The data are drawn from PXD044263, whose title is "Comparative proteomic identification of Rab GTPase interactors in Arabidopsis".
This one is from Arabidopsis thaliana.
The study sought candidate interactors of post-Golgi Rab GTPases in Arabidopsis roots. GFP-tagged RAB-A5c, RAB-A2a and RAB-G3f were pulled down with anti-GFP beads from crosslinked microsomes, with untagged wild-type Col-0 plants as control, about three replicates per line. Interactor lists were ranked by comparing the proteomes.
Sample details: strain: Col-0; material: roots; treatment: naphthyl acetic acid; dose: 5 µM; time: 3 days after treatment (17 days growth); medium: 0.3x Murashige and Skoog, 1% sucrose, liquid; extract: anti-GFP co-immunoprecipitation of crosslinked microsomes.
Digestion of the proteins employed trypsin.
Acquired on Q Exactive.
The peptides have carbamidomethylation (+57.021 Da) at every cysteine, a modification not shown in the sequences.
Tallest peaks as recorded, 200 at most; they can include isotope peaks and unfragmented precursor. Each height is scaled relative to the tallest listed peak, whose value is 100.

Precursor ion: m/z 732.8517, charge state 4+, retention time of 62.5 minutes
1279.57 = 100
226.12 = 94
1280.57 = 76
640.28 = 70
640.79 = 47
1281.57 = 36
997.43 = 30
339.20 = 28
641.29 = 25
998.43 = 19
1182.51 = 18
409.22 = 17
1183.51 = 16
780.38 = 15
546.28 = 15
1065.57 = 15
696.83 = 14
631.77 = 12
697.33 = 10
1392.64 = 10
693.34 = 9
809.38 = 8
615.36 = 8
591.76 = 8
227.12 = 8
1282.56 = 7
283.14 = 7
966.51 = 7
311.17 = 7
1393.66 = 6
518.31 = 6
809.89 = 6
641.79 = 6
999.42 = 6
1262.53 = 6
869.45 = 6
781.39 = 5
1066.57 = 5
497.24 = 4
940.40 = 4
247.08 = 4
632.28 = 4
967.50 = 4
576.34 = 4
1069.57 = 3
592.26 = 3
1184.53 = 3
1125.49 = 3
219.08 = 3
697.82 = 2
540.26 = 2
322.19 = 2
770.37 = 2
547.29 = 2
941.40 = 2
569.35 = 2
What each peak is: 219.08: a2, 226.12: int PQ, 227.12: int PQ M+1, 247.08: b2, 283.14: int PGQ, 311.17: int PVN, 322.19: y2, 339.20: int PQL, 409.22: y3, 497.24: int PVNAD, 546.28: y4, 591.76: y10^2, 592.26: y10^2 M+1, 631.77: y11-NH3^2, 632.28: y11-NH3^2 M+1, 640.28: y11^2, 640.79: y11^2 M+1, 641.29: y11^2 M+2, 641.79: y11^2 M+3, 693.34: y5, 696.83: y12^2, 697.33: y12^2 M+1, 697.82: y12^2 M+2, 780.38: y6, 809.38: y14^2, 940.40: y7, 941.40: y7 M+1, 997.43: y8, 998.43: y8 M+1, 1125.49: y9, 1182.51: y10, 1183.51: y10 M+1, 1262.53: y11-NH3, 1279.57: y11, 1280.57: y11 M+1, 1281.57: y11 M+2, 1392.64: y12
Possible peptides:
* MDPVNADKGNLGVPQLPGQGCSFHSFR [99%]
Modified residues: only the fixed ones
Elemental formula: C126H194N38O39S2
Share of listed intensity explained: 88%
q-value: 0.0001
From protein: Trafficking protein particle complex subunit (At1g51160, A0A384KVJ5)
Residues whose order the peaks leave open: M1-D2, P3-V13, P14-Q15, F26-R27